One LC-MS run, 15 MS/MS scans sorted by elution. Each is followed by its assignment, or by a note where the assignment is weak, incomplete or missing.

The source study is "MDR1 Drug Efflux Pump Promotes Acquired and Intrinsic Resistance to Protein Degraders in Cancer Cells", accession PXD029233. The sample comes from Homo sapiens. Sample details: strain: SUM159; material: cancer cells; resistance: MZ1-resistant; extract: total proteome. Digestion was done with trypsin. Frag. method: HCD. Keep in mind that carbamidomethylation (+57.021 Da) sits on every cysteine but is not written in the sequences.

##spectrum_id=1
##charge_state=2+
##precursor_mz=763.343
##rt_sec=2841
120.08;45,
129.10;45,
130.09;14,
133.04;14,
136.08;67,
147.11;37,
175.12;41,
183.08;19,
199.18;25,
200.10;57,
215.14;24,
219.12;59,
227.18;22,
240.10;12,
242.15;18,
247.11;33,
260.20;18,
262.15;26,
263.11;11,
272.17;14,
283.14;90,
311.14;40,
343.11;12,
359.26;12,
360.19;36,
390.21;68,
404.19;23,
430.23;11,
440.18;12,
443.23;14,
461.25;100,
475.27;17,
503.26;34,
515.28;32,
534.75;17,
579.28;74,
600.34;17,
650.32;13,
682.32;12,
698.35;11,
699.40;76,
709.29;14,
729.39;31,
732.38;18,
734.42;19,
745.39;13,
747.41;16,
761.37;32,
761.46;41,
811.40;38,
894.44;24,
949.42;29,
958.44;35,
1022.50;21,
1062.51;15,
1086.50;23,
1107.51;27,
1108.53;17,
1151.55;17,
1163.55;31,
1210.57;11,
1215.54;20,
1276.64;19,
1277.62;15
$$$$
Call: FYEQM(ox)N(-nh3)GPVAGASR
Reliability: moderate
Labelled peaks:
- 461.25: y5
- 283.14: a2
- 390.21: y4
- 136.08: immonium Y
- 200.10: internal AGA
- 120.08: immonium F
- 175.12: y1
- 311.14: b2
- 811.40: y9
- 958.44: y10
- 262.15: y2
- 894.44: y10-64
- 1086.50: y11
- 1022.50: y11-64
- 1215.54: y12
- 1151.55: y12-64
- 534.75: y11-18^2
- 443.23: y5-18
- 440.18: b3

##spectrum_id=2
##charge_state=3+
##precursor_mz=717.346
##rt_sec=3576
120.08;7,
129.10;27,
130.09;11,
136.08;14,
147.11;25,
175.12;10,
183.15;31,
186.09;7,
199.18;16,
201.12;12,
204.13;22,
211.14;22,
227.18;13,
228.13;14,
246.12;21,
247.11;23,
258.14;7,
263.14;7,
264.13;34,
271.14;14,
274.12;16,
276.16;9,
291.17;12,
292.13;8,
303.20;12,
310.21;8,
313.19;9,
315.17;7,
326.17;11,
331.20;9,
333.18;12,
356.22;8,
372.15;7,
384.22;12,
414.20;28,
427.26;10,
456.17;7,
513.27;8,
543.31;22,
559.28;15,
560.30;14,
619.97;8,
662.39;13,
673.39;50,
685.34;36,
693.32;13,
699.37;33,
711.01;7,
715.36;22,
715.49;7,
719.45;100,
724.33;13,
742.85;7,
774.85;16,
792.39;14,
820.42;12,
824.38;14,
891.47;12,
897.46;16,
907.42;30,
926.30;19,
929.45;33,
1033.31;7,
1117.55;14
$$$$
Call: QYPLVTPNEERNVM(ox)EEGK picked at isotope +1
Reliability: strong
Monoisotopic mass: 2148.0157 Da
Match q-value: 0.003
Species: Homo sapiens
Labelled peaks:
- 264.13: a2
- 929.45: y16^2
- 129.10: y1-18
- 147.11: y1
- 204.13: y2
- 274.12: b2-18
- 897.46: y16-64^2
- 774.85: y13^2
- 792.39: y14-64^2
- 824.38: y14^2
- 136.08: immonium Y
- 724.33: y12^2
- 333.18: y3
- 130.09: y1-17
- 619.97: y16^3
- 292.13: b2
- 310.21: internal PLV
- 711.01: precursor-18^3
- 742.85: y13-64^2
- 315.17: y3-18
- 372.15: b3-17

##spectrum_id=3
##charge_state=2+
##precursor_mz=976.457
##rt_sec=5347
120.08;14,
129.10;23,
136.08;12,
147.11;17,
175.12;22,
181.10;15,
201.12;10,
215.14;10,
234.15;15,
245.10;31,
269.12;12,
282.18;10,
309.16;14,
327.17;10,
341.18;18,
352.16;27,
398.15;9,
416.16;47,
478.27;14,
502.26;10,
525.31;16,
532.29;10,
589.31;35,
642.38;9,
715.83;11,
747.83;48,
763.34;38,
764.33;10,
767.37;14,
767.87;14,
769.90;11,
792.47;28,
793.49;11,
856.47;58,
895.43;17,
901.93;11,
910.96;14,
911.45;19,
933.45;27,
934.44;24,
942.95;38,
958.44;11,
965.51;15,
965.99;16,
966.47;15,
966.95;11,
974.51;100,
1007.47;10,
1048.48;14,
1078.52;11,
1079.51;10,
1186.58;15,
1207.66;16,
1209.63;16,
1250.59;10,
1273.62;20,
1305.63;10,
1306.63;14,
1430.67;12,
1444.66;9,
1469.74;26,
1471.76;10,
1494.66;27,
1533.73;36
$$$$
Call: VSLSAPM(ox)TTN(deam)GLPESTDSK
Reliability: strong
Monoisotopic mass: 1950.9092 Da
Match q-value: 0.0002
Species: Homo sapiens
Labelled peaks:
- 747.83: y14^2
- 763.34: y7
- 933.45: y9
- 1494.66: y14
- 129.10: y1-18
- 147.11: y1
- 234.15: y2
- 1048.48: y10
- 1430.67: y14-64
- 715.83: y14-64^2
- 282.18: b3-18

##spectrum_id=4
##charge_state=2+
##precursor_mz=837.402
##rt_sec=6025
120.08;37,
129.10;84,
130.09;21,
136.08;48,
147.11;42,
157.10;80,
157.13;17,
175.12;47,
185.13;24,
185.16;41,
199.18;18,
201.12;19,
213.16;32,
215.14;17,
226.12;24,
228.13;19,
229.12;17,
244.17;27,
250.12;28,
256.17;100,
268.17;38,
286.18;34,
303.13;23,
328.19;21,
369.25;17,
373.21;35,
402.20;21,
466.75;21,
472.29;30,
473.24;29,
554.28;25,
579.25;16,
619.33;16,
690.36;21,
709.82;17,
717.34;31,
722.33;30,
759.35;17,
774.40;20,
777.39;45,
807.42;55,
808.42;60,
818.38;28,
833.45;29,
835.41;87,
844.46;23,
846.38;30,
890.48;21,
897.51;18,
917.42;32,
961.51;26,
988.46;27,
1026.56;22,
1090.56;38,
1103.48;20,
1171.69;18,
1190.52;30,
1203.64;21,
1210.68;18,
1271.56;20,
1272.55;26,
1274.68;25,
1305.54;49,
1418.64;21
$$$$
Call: (carb)-IVLDSDAAEYGGHQR
Reliability: strong
Monoisotopic mass: 1672.7805 Da
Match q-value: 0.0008
Species: Homo sapiens
Labelled peaks:
- 256.17: b2
- 129.10: a1
- 157.10: b1
- 1305.54: y12
- 136.08: immonium Y
- 175.12: y1
- 917.42: y8
- 717.34: y6
- 1190.52: y11
- 846.38: y7
- 988.46: y9
- 554.28: y5
- 1418.64: y13
- 328.19: internal VLD
- 1103.48: y10
- 369.25: b3
- 759.35: y14^2
- 709.82: y13^2

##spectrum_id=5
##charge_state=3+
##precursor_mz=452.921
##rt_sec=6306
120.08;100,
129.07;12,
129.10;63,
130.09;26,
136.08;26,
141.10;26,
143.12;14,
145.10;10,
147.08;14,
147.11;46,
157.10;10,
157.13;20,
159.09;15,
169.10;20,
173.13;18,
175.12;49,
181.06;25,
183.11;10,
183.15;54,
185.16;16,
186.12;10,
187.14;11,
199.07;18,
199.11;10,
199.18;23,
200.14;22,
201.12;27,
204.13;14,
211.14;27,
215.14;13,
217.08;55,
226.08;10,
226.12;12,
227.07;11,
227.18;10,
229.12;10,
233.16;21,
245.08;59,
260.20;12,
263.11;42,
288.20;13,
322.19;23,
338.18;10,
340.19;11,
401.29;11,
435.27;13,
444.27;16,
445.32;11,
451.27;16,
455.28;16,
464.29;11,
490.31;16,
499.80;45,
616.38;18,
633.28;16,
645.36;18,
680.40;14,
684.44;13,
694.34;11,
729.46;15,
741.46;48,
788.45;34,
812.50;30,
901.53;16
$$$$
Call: DELPIEVDLGKK picked at isotope +1
Reliability: very strong
Monoisotopic mass: 1354.7344 Da
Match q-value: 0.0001
Species: Homo sapiens
Labelled peaks:
- 129.10: y1-18
- 245.08: b2
- 217.08: a2
- 147.11: y1
- 499.80: y9^2
- 788.45: y7
- 130.09: y1-17
- 451.27: y8^2
- 901.53: y8
- 227.07: b2-18
- 445.32: y4
- 340.19: internal ELP

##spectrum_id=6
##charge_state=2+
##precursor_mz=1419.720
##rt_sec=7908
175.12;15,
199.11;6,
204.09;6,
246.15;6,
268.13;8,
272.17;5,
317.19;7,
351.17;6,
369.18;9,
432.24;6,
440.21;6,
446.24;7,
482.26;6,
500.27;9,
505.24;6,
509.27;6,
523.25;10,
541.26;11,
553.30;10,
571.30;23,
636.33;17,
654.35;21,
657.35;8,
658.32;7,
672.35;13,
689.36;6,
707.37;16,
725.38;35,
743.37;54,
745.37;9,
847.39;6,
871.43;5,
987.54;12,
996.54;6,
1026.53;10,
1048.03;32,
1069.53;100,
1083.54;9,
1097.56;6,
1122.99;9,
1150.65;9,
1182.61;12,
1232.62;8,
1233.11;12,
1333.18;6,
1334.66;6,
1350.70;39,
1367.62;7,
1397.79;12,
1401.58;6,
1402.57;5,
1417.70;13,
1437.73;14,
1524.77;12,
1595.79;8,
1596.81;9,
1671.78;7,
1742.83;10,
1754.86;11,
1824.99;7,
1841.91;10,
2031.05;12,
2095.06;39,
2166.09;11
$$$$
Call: TAPTSTIAPGVVM(ox)ASSPALPTQPAEEAAR picked at isotope +1
Reliability: very strong
Monoisotopic mass: 2836.4277 Da
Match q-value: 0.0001
Species: Homo sapiens
Labelled peaks:
- 1069.53: y10
- 743.37: y7
- 1350.70: y13
- 2095.06: b22
- 725.38: b8-18
- 1048.03: y21^2
- 571.30: internal PTSTIA
- 654.35: b7-18
- 175.12: y1
- 1437.73: y14
- 672.35: b7
- 1524.77: y15
- 1182.61: y11
- 2031.05: y21-64
- 541.26: b6-18
- 2166.09: y22
- 1742.83: y17
- 1841.91: y18
- 1083.54: y22^2
- 1595.79: y16
- 446.24: y4
- 317.19: y3
- 996.54: b11
- 199.11: internal PT
- 1333.18: y27^2
- 440.21: b5-18
- 246.15: y2
- 871.43: y8

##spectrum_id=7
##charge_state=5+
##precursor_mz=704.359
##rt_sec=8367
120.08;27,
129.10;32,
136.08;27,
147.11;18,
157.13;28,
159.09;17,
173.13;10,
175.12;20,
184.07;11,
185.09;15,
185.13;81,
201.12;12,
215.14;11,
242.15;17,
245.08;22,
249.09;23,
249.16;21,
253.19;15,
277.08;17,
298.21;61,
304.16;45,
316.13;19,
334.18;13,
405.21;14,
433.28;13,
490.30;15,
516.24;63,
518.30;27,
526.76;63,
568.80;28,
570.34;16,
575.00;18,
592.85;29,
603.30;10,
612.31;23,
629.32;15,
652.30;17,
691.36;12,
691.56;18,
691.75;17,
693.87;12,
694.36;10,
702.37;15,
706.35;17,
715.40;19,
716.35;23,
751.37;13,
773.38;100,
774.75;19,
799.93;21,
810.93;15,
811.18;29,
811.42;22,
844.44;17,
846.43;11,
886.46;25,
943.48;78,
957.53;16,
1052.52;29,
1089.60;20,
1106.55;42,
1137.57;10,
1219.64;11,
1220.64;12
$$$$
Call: M(ox)EGGGAEVHAQLPSLEGDLRGPDVKLEGPDVSLK picked at isotope +1
Reliability: weak
Lower-ranked matches: M(ox)EGGGAEVHAQ(deam)LPSLEGDLRGPDVKLEGPDVSLK - very weak
The 1 Da shift has two readings: isotope or deamidation.
Labelled peaks, assuming the first:
- 129.10: y1-18
- 592.85: y11^2
- 249.09: a2
- 715.40: y7
- 147.11: y1
- 575.00: y16^3
- 691.56: precursor-64^5 iso1
- 844.44: y8
- 277.08: b2
- 957.53: y9
- 691.36: precursor-64^5
- 215.14: y4-17^2

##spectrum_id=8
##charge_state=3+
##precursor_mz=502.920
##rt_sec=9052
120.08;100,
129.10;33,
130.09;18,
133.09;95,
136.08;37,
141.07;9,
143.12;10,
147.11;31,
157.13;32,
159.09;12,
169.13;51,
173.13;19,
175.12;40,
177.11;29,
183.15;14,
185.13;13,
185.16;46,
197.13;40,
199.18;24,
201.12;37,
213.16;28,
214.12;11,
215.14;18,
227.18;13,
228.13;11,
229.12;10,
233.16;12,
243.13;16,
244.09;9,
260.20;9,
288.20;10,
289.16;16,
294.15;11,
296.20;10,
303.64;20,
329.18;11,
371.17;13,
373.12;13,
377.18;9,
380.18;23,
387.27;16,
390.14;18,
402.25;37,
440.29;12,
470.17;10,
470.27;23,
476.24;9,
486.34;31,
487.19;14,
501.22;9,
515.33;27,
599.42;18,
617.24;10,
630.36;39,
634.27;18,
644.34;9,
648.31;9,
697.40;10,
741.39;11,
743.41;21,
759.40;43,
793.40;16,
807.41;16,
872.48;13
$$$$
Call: QM(ox)NPFIEDILNR picked at isotope +1
Reliability: very strong
Monoisotopic mass: 1504.7344 Da
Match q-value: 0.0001
Species: Homo sapiens
Labelled peaks:
- 120.08: immonium F
- 759.40: y6
- 175.12: y1
- 630.36: y5
- 402.25: y3
- 515.33: y4
- 634.27: b5
- 390.14: b3
- 289.16: y2
- 487.19: b4
- 872.48: y7
- 373.12: b3-17
- 741.39: y6-18
- 470.17: b4-17
- 617.24: b5-17

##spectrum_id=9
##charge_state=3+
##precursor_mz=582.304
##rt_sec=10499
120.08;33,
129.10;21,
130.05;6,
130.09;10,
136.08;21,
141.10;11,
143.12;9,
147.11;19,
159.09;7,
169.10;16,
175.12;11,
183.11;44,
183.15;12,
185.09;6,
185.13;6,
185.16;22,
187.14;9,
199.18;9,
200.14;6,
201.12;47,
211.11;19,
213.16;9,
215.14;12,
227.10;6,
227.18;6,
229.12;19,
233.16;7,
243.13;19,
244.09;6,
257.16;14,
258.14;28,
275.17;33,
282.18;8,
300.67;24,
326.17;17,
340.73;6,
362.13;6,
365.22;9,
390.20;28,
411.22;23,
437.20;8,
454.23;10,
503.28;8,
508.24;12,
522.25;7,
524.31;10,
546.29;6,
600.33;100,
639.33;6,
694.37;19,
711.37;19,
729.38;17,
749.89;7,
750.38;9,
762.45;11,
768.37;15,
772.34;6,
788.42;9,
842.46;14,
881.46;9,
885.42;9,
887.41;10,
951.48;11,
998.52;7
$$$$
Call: EVEPALELLEPIDQK with a sodium ion in place of a proton (+21.982 Da); the site is not settled
Reliability: strong
Species: Homo sapiens
Labelled peaks:
- 600.33: y5
- 201.12: a2
- 275.17: y2
- 258.14: y2-17
- 390.20: y3
- 300.67: y5^2
- 411.22: internal EPAL
- 129.10: y1-18
- 147.11: y1
- 211.11: b2-18
- 694.37: y12^2
- 229.12: b2
- 243.13: internal LE
- 326.17: internal VEP
- 169.10: internal PA
- 768.37: b7
- 257.16: y2-18
- 215.14: internal LE-28
- 508.24: b5-18
- 141.10: internal PA-28
- 524.31: internal PALEL
- 454.23: internal PIDQ
- 130.09: y1-17
- 199.18: internal LL-28
- 881.46: b8
- 750.38: y13-18^2 iso1
- 282.18: internal PAL
- 437.20: b4-18
- 503.28: y4
- 749.89: y13-18^2
- 227.10: internal EP
- 244.09: internal DQ
- 639.33: b6
- 227.18: internal LL
- 185.13: internal AL

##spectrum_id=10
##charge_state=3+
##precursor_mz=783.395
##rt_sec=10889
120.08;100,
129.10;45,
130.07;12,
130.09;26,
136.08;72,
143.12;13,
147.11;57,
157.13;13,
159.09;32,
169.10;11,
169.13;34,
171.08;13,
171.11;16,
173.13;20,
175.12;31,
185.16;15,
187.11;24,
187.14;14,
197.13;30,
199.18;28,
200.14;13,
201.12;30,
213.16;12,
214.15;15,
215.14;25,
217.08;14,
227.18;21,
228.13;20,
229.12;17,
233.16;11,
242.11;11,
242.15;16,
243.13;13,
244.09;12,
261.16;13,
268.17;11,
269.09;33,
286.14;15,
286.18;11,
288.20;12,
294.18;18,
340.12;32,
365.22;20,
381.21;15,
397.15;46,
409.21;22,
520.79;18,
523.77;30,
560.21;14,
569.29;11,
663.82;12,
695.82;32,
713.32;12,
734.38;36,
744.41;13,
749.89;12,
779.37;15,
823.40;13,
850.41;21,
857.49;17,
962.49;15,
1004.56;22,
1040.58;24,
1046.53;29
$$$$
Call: STAPVM(ox)DLLGLDAPVACSIANSK picked at isotope +2
Reliability: weak
Labelled peaks:
- 147.11: y1
- 129.10: y1-18
- 523.77: y10^2
- 1046.53: y10
- 130.09: y1-17
- 850.41: y8
- 779.37: y7
- 171.08: b2-18
- 242.11: b3-18

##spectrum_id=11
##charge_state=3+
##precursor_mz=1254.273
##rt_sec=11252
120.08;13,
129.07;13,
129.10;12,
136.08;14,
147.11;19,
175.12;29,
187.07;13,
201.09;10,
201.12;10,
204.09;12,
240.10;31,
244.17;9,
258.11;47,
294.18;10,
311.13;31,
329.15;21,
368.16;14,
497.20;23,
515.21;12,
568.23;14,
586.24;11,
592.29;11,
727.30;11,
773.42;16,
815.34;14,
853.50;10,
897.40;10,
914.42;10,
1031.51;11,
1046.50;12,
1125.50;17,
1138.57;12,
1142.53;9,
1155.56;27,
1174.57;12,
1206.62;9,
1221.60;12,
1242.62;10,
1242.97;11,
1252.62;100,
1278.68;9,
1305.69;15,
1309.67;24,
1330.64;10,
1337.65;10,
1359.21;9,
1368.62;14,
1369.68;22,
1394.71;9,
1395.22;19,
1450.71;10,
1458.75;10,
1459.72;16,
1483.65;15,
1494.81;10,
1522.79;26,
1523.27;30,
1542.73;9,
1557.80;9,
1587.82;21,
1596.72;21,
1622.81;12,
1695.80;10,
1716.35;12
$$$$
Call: EQAGEAEGAQAVTQLM(ox)VDRLPQFVQSADLEVQER picked at isotope +2
Reliability: moderate
Lower-ranked matches: EQAGEAEGAQ(deam)AVTQLM(ox)VDRLPQFVQSADLEVQER picked at isotope +1 - very weak
The 1 Da shift has two readings: isotope or deamidation.
Species: Homo sapiens
Labelled peaks, assuming the first:
- 258.11: b2
- 240.10: b2-18
- 311.13: b3-18
- 175.12: y1
- 1522.79: y27^2
- 1309.67: y22^2
- 497.20: b5-18
- 329.15: b3
- 1395.22: y24^2 iso1
- 773.42: y6
- 568.23: b6-18
- 368.16: b4-18
- 120.08: immonium F
- 1174.57: y10
- 1046.50: y9
- 1138.57: y19^2
- 515.21: b5
- 1622.81: y29^2
- 586.24: b6
- 1458.75: y25^2
- 1359.21: y23^2
- 1394.71: y24^2

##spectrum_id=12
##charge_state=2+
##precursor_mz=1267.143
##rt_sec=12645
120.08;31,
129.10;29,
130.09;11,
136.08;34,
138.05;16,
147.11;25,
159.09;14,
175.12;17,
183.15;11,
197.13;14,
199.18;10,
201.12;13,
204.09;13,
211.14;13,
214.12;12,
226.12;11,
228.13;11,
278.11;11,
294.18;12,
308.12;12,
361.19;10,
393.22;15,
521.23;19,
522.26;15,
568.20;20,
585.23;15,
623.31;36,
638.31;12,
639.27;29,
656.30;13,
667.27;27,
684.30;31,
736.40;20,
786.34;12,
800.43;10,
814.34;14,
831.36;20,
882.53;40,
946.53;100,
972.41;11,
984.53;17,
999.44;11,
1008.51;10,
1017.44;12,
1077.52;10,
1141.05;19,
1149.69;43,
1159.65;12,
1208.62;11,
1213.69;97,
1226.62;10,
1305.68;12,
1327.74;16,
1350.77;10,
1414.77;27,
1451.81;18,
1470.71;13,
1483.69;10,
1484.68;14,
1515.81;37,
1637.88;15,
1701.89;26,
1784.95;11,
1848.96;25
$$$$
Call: YGSYNVFWTSNPGLPLLTEM(ox)VK picked at isotope +1
Reliability: very strong
Monoisotopic mass: 2531.2406 Da
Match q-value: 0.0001
Species: Homo sapiens
Labelled peaks:
- 946.53: y8
- 1213.69: y11
- 1149.69: y11-64
- 882.53: y8-64
- 1515.81: y14
- 623.31: y5
- 136.08: immonium Y
- 120.08: immonium F
- 684.30: b6
- 129.10: y1-18
- 1414.77: y13
- 667.27: b6-17
- 1701.89: y15
- 1848.96: y16
- 147.11: y1
- 736.40: y6
- 568.20: b5-17
- 1451.81: y14-64
- 1327.74: y12
- 522.26: y4
- 393.22: y3
- 585.23: b5
- 1637.88: y15-64
- 159.09: immonium W
- 814.34: b7-17
- 211.14: internal LP
- 1017.44: b8
- 214.12: internal NV
- 308.12: b3
- 130.09: y1-17
- 183.15: internal LP-28
- 278.11: internal YN
- 1784.95: y16-64
- 999.44: b8-18
- 361.19: internal NVF
- 1350.77: y13-64

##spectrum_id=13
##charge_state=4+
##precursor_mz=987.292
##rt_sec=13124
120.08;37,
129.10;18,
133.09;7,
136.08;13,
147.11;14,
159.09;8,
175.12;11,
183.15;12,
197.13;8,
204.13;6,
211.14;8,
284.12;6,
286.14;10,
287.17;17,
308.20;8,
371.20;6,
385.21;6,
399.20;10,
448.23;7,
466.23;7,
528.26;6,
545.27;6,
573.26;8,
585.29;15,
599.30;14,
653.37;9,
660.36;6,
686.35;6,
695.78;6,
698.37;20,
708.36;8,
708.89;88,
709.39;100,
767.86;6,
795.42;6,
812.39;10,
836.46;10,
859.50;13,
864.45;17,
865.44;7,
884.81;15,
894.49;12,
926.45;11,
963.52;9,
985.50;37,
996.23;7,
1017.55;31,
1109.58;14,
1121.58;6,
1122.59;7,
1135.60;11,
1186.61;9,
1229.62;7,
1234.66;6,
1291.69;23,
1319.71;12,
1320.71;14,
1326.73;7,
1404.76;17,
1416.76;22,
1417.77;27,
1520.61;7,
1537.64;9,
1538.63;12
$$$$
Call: AVDVAELPVPPGFPPIQGLEATKPTQQSLVGVLETAM(ox)K picked at isotope +2
Reliability: moderate
Lower-ranked matches: AVDVAELPVPPGFPPIQGLEATKPTQ(deam)QSLVGVLETAM(ox)K picked at isotope +1 - very weak
The 1 Da shift has two readings: isotope or deamidation.
Species: Homo sapiens
Labelled peaks, assuming the first:
- 120.08: immonium F
- 1017.55: y29^3
- 1291.69: y12
- 698.37: b7
- 129.10: y1-18
- 864.45: y8
- 884.81: y25^3
- 585.29: b6
- 147.11: y1
- 894.49: b9
- 286.14: b3
- 399.20: internal PPGF
- 963.52: y9
- 308.20: internal PPI
- 708.36: y6
- 448.23: y4-18
- 466.23: y4
- 1326.73: y25^2
- 795.42: b8
- 385.21: b4

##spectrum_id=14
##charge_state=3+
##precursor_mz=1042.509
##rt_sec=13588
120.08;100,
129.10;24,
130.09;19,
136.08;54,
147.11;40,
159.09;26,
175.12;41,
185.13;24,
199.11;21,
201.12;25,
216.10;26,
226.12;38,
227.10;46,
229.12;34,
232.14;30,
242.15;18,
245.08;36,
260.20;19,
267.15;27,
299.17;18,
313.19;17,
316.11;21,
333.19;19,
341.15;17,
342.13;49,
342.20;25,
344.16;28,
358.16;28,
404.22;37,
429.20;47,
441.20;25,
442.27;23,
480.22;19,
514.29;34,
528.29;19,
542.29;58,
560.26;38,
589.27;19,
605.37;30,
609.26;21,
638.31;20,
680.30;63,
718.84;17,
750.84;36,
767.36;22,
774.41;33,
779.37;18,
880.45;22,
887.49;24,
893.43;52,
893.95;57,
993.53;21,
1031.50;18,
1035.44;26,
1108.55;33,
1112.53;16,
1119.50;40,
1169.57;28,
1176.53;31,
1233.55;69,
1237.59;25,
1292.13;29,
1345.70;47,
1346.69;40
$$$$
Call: LAEDLPPNTLDELIDELGGPENVAEM(ox)TGR picked at isotope +1
Reliability: strong
Monoisotopic mass: 3123.4918 Da
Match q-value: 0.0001
Species: Homo sapiens
Labelled peaks:
- 1233.55: y12
- 680.30: y6
- 542.29: b5
- 429.20: b4
- 175.12: y1
- 1119.50: y10
- 560.26: y10^2
- 514.29: a5
- 1176.53: y11
- 232.14: y2
- 1292.13: y24^2
- 358.16: internal EDL
- 342.20: internal LID
- 185.13: b2
- 609.26: y5
- 316.11: internal AED
- 638.31: internal PPNTLD
- 333.19: y3
- 480.22: y4
- 779.37: y7
- 341.15: internal PEN
- 1112.53: y11-64

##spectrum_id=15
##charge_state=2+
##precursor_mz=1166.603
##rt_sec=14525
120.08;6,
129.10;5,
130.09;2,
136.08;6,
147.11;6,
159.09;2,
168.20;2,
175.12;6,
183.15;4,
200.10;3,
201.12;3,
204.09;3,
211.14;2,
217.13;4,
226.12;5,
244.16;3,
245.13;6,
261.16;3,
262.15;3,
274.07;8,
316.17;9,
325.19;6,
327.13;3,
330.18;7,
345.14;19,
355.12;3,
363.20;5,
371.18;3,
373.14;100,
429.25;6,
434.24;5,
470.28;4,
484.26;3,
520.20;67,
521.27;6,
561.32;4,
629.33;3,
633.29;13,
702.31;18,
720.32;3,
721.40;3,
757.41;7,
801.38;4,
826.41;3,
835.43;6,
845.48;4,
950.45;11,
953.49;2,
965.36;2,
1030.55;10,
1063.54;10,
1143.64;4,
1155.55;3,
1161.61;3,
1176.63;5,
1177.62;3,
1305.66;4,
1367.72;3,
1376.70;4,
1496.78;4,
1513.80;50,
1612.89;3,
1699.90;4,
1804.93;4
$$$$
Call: (carb)-DDVFLSVPCILGQNGISDLVK
Reliability: strong
Monoisotopic mass: 2331.1780 Da
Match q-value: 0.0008
Species: Homo sapiens
Labelled peaks:
- 373.14: b3
- 520.20: b4
- 1513.80: y14
- 345.14: a3
- 702.31: b6-18
- 633.29: b5
- 1030.55: y10
- 274.07: b2
- 757.41: y14^2
- 147.11: y1
- 120.08: immonium F
- 129.10: y1-18
- 561.32: y5
- 1143.64: y11
- 1699.90: y16
- 845.48: y8
- 801.38: b7-18
- 1496.78: y14-17
- 1612.89: y15
- 720.32: b6
- 355.12: b3-18
- 261.16: internal FL
- 371.18: internal PCI
- 484.26: internal PCIL
- 201.12: internal LS
- 130.09: y1-17